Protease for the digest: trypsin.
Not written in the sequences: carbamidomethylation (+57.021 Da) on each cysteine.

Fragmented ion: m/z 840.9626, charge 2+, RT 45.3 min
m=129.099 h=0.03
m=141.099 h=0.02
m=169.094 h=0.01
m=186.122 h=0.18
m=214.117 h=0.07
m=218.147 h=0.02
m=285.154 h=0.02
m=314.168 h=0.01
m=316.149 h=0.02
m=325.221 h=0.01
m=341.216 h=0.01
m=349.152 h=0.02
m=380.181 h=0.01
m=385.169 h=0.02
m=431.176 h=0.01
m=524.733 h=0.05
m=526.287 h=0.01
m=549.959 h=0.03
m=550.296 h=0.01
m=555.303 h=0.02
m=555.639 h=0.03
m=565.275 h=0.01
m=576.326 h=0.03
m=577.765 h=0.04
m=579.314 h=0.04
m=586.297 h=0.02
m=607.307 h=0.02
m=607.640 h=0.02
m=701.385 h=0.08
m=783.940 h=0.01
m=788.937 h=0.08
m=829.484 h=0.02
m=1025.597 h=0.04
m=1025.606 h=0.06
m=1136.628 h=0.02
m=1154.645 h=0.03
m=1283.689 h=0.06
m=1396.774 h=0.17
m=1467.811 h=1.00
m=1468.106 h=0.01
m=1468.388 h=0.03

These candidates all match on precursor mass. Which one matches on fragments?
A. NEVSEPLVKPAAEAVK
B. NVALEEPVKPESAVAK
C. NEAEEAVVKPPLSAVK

The answer is B. Matched b and y ion counts: 1 for A, 11 for B and 1 for C.

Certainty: very high, 99%
Peaks accounted for: 186.12 (a2+), 214.12 (b2+), 218.15 (y2+), 285.15 (b3+), 701.39 (y7+), 783.94 (y15++), 829.48 (y8+), 1025.60 (y10+), 1136.63 (y11-H2O+), 1154.65 (y11+), 1283.69 (y12+), 1396.77 (y13+), 1467.81 (y14+)